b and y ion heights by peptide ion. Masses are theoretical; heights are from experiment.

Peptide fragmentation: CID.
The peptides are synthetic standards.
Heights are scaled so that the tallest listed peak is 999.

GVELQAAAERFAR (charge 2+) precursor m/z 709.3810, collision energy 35
m/z 566.815, Int. 999 y10++;
m/z 549.326, Int. 614 y4;
m/z 1243.643, Int. 501 b12;
m/z 393.224, Int. 389 y3;
m/z 286.140, Int. 243 b3;
m/z 631.336, Int. 225 y11++;
m/z 891.480, Int. 200 y8;
m/z 678.368, Int. 190 y5;
m/z 1261.665, Int. 183 y11;
m/z 1025.537, Int. 180 b10;
m/z 820.442, Int. 130 y7;
m/z 399.224, Int. 123 b4;
m/z 869.436, Int. 114 b9;
m/z 510.273, Int. 107 y9++;
m/z 598.320, Int. 99 b6;
m/z 410.725, Int. 99 y7++;
m/z 749.405, Int. 98 y6;
m/z 669.357, Int. 95 b7;
m/z 446.243, Int. 93 y8++;
m/z 740.394, Int. 89 b8;
m/z 1019.538, Int. 87 y9;
m/z 1172.606, Int. 87 b11;
m/z 1132.622, Int. 79 y10;
m/z 622.325, Int. 71 b12++;
m/z 513.272, Int. 60 b10++;
m/z 246.156, Int. 50 y2;
m/z 680.870, Int. 45 y12++;
m/z 375.206, Int. 40 y6++;
m/z 527.282, Int. 40 b5;
m/z 1360.733, Int. 1 y12

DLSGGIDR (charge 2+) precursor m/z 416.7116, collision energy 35
m/z 604.305, Int. 999 y6;
m/z 229.118, Int. 344 b2;
m/z 517.273, Int. 245 y5;
m/z 316.150, Int. 123 b3;
m/z 460.251, Int. 70 y4;
m/z 290.146, Int. 40 y2;
m/z 302.656, Int. 40 y6++;
m/z 403.230, Int. 25 y3;
m/z 543.277, Int. 22 b6;
m/z 175.119, Int. 20 y1;
m/z 373.172, Int. 19 b4;
m/z 430.193, Int. 12 b5;
m/z 359.198, Int. 10 y7++;
m/z 658.304, Int. 9 b7;
m/z 259.140, Int. 1 y5++

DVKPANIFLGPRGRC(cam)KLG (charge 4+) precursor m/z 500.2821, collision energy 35
m/z 630.853, Int. 999 y11++;
m/z 557.319, Int. 995 y10++;
m/z 472.266, Int. 791 y8++;
m/z 595.342, Int. 441 y16+++;
m/z 625.330, Int. 384 b6;
m/z 420.905, Int. 289 y11+++;
m/z 687.395, Int. 273 y12++;
m/z 738.414, Int. 252 b7;
m/z 458.599, Int. 153 y12+++;
m/z 744.417, Int. 141 y13++;
m/z 443.245, Int. 124 b8++;
m/z 604.002, Int. 74 b16+++;
m/z 779.935, Int. 73 y14++;
m/z 828.462, Int. 61 y15++;
m/z 369.711, Int. 59 b7++;
m/z 520.293, Int. 57 y14+++;
m/z 215.103, Int. 56 b2;
m/z 628.365, Int. 51 y17+++;
m/z 511.287, Int. 51 b5;
m/z 885.483, Int. 34 b8;
m/z 552.644, Int. 32 y15+++;
m/z 313.169, Int. 29 b6++;
m/z 189.123, Int. 27 y2;
m/z 528.298, Int. 25 b10++;
m/z 633.350, Int. 21 y5;
m/z 690.372, Int. 16 y6;
m/z 423.740, Int. 14 y7++;
m/z 317.179, Int. 13 y5++;
m/z 317.218, Int. 13 y3;
m/z 561.303, Int. 13 b15+++;
m/z 343.198, Int. 12 b3;
m/z 334.187, Int. 11 y9+++;
m/z 500.777, Int. 9 y9++;
m/z 507.960, Int. 8 b14+++;
m/z 683.385, Int. 8 b13++;
m/z 256.147, Int. 7 b5++;
m/z 345.689, Int. 6 y6++;
m/z 315.180, Int. 5 y8+++;
m/z 239.128, Int. 5 y4++;
m/z 761.436, Int. 4 b14++;
m/z 159.113, Int. 3 y3++;
m/z 846.473, Int. 2 y7;
m/z 841.451, Int. 2 b15++;
m/z 172.102, Int. 2 b3++;
m/z 943.525, Int. 1 y8;
m/z 499.787, Int. 1 b9++;
m/z 892.509, Int. 1 y16++;
m/z 496.614, Int. 1 y13+++;
m/z 1055.588, Int. 1 b10;
m/z 998.567, Int. 1 b9;
m/z 962.041, Int. 1 b17++;
m/z 905.499, Int. 1 b16++

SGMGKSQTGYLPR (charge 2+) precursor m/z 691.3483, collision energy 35
m/z 921.479, Int. 999 y8;
m/z 553.801, Int. 272 y10++;
m/z 834.377, Int. 261 b9;
m/z 834.447, Int. 261 y7;
m/z 605.341, Int. 248 y5;
m/z 706.388, Int. 236 y6;
m/z 619.322, Int. 199 y11++;
m/z 272.172, Int. 162 y2;
m/z 1110.525, Int. 151 b11;
m/z 548.250, Int. 151 b6;
m/z 548.319, Int. 151 y4;
m/z 385.256, Int. 150 y3;
m/z 461.218, Int. 115 b5;
m/z 461.243, Int. 115 y8++;
m/z 1106.595, Int. 91 y10;
m/z 525.291, Int. 90 y9++;
m/z 997.441, Int. 89 b10;
m/z 676.308, Int. 80 b7;
m/z 647.832, Int. 62 y12++;
m/z 777.356, Int. 60 b8;
m/z 1049.574, Int. 55 y9;
m/z 333.123, Int. 45 b4;
m/z 276.101, Int. 14 b3;
m/z 1207.578, Int. 12 b12;
m/z 499.224, Int. 9 b10++;
m/z 604.292, Int. 5 b12++;
m/z 1237.636, Int. 3 y11;
m/z 389.182, Int. 2 b8++;
m/z 1294.657, Int. 1 y12;
m/z 338.658, Int. 1 b7++

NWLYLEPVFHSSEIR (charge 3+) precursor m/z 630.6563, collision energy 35
m/z 795.420, Int. 999 y13++;
m/z 738.878, Int. 788 y12++;
m/z 657.346, Int. 283 y11++;
m/z 414.214, Int. 193 b3;
m/z 301.130, Int. 148 b2;
m/z 536.283, Int. 102 y9++;
m/z 600.804, Int. 86 y10++;
m/z 577.277, Int. 53 b4;
m/z 690.361, Int. 21 b5;
m/z 288.203, Int. 18 y2;
m/z 819.404, Int. 18 b6;
m/z 1071.558, Int. 8 y9;
m/z 888.459, Int. 6 y14++;
m/z 728.369, Int. 5 y6;
m/z 801.883, Int. 4 b13++;
m/z 875.437, Int. 4 y7;
m/z 438.222, Int. 4 y7++;
m/z 487.756, Int. 3 y8++;
m/z 858.425, Int. 2 b14++;
m/z 504.278, Int. 2 y4;
m/z 916.456, Int. 1 b7;
m/z 650.330, Int. 1 b10++;
m/z 1015.525, Int. 1 b8;
m/z 1162.593, Int. 1 b9;
m/z 417.246, Int. 1 y3;
m/z 693.846, Int. 1 b11++;
m/z 296.158, Int. 1 y5++;
m/z 974.505, Int. 1 y8;
m/z 1200.601, Int. 1 y10;
m/z 1313.685, Int. 1 y11;
m/z 175.119, Int. 1 y1

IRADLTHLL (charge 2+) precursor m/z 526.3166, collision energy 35
m/z 807.447, Int. 999 b7;
m/z 670.388, Int. 919 b6;
m/z 469.775, Int. 548 y8++;
m/z 456.257, Int. 445 b4;
m/z 245.186, Int. 262 y2;
m/z 596.377, Int. 196 y5;
m/z 569.341, Int. 168 b5;
m/z 483.293, Int. 88 y4;
m/z 782.441, Int. 59 y7;
m/z 270.192, Int. 35 b2;
m/z 920.531, Int. 25 b8;
m/z 938.542, Int. 13 y8;
m/z 711.404, Int. 11 y6;
m/z 298.692, Int. 7 y5++;
m/z 335.698, Int. 7 b6++;
m/z 228.632, Int. 5 b4++;
m/z 356.205, Int. 3 y6++;
m/z 242.150, Int. 2 y4++;
m/z 285.174, Int. 1 b5++

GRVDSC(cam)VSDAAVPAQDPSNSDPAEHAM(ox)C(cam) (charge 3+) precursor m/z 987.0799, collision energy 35
m/z 871.841, Int. 999 y16++;
m/z 1217.558, Int. 454 b12;
m/z 1118.490, Int. 89 b11;
m/z 609.283, Int. 83 b12++;
m/z 863.397, Int. 71 b17++;
m/z 1331.499, Int. 63 y12;
m/z 1742.674, Int. 62 y16;
m/z 956.894, Int. 48 y18++;
m/z 831.312, Int. 47 y7;
m/z 666.253, Int. 40 y12++;
m/z 757.357, Int. 29 b15++;
m/z 559.748, Int. 25 b11++;
m/z 976.415, Int. 25 b9;
m/z 774.356, Int. 23 b7;
m/z 906.913, Int. 22 b18++;
m/z 723.767, Int. 22 y13++;
m/z 1266.507, Int. 21 y24++;
m/z 693.328, Int. 21 b14++;
m/z 1033.371, Int. 19 y9;
m/z 431.198, Int. 18 b8++;
m/z 1213.530, Int. 18 b24++;
m/z 1047.452, Int. 17 b10;
m/z 1446.526, Int. 16 y13;
m/z 823.315, Int. 15 y15++;
m/z 663.223, Int. 15 y5;
m/z 946.339, Int. 13 y8;
m/z 1147.414, Int. 12 y10;
m/z 861.388, Int. 12 b8;
m/z 787.796, Int. 11 y14++;
m/z 1093.442, Int. 11 y21++;
m/z 675.288, Int. 11 b6;
m/z 488.711, Int. 10 b9++;
m/z 574.211, Int. 9 y10++;
m/z 1049.926, Int. 9 y20++;
m/z 1149.009, Int. 9 b23++;
m/z 1513.706, Int. 9 b15;
m/z 1628.733, Int. 9 b16;
m/z 1314.611, Int. 8 b13;
m/z 1385.648, Int. 8 b14;
m/z 428.225, Int. 7 b4;
m/z 657.809, Int. 7 b13++;
m/z 517.189, Int. 7 y9++;
m/z 473.673, Int. 7 y8++;
m/z 1113.490, Int. 6 b22++;
m/z 1222.991, Int. 6 y23++;
m/z 534.180, Int. 5 y4;
m/z 416.160, Int. 5 y7++;
m/z 1725.786, Int. 5 b17;
m/z 1007.450, Int. 5 b20++;
m/z 734.260, Int. 4 y6;
m/z 1324.021, Int. 4 y25++;
m/z 515.257, Int. 4 b5;
m/z 1317.578, Int. 4 b26++;
m/z 332.115, Int. 4 y5++;
m/z 326.084, Int. 3 y2;
m/z 338.148, Int. 3 b6++;
m/z 1064.964, Int. 2 b21++;
m/z 1574.585, Int. 2 y14;
m/z 1841.743, Int. 2 y17;
m/z 1645.622, Int. 1 y15;
m/z 313.198, Int. 1 b3;
m/z 814.870, Int. 1 b16++;
m/z 1142.976, Int. 1 y22++;
m/z 397.121, Int. 1 y3

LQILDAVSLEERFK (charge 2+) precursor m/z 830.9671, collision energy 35
m/z 908.484, Int. 999 y7;
m/z 1078.589, Int. 695 y9;
m/z 710.396, Int. 664 y12++;
m/z 1193.616, Int. 601 y10;
m/z 821.452, Int. 452 y6;
m/z 1007.552, Int. 404 y8;
m/z 708.367, Int. 379 y5;
m/z 1306.700, Int. 349 y11;
m/z 579.325, Int. 287 y4;
m/z 653.854, Int. 247 y11++;
m/z 654.382, Int. 247 b6;
m/z 1419.784, Int. 242 y12;
m/z 355.234, Int. 174 b3;
m/z 450.282, Int. 136 y3;
m/z 774.425, Int. 131 y13++;
m/z 753.451, Int. 116 b7;
m/z 583.345, Int. 101 b5;
m/z 242.150, Int. 97 b2;
m/z 1367.753, Int. 95 b12;
m/z 1514.821, Int. 57 b13;
m/z 684.380, Int. 41 b12++;
m/z 597.312, Int. 41 y10++;
m/z 539.798, Int. 38 y9++;
m/z 1082.609, Int. 38 b10;
m/z 468.318, Int. 34 b4;
m/z 840.483, Int. 34 b8;
m/z 294.181, Int. 31 y2;
m/z 953.567, Int. 27 b9;
m/z 1211.652, Int. 23 b11;
m/z 757.914, Int. 15 b13++;
m/z 504.280, Int. 12 y8++

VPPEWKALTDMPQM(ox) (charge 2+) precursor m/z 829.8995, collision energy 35
m/z 780.365, Int. 999 y13++;
m/z 1268.634, Int. 756 b11;
m/z 391.165, Int. 529 y3;
m/z 1137.594, Int. 338 b10;
m/z 1462.671, Int. 327 y12;
m/z 921.519, Int. 295 b8;
m/z 522.205, Int. 276 y4;
m/z 731.839, Int. 256 y12++;
m/z 747.376, Int. 223 b13++;
m/z 738.280, Int. 221 y6;
m/z 922.401, Int. 175 y8;
m/z 1022.567, Int. 171 b9;
m/z 737.398, Int. 132 b6;
m/z 609.303, Int. 109 b5;
m/z 1050.496, Int. 97 y9;
m/z 808.435, Int. 88 b7;
m/z 1236.575, Int. 80 y10;
m/z 683.312, Int. 55 y11++;
m/z 683.347, Int. 55 b12++;
m/z 634.821, Int. 53 b11++;
m/z 637.232, Int. 49 y5;
m/z 1493.746, Int. 43 b13;
m/z 851.364, Int. 40 y7;
m/z 423.224, Int. 37 b4;
m/z 1365.618, Int. 29 y11;
m/z 1365.687, Int. 29 b12;
m/z 294.112, Int. 27 y2;
m/z 294.181, Int. 27 b3;
m/z 569.301, Int. 18 b10++;
m/z 461.263, Int. 12 b8++

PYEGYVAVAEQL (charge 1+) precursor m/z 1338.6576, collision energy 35
m/z 1207.563, Int. 999 b11;
m/z 879.425, Int. 978 b8;
m/z 1079.504, Int. 770 b10;
m/z 780.356, Int. 704 b7;
m/z 950.462, Int. 543 b9;
m/z 709.319, Int. 393 b6;
m/z 610.251, Int. 150 b5;
m/z 447.187, Int. 60 b4;
m/z 1078.542, Int. 53 y10;
m/z 630.346, Int. 47 y6;
m/z 390.166, Int. 43 b3;
m/z 729.414, Int. 38 y7;
m/z 949.499, Int. 38 y9;
m/z 892.477, Int. 17 y8;
m/z 559.309, Int. 14 y5;
m/z 1241.605, Int. 9 y11;
m/z 460.240, Int. 6 y4;
m/z 389.203, Int. 4 y3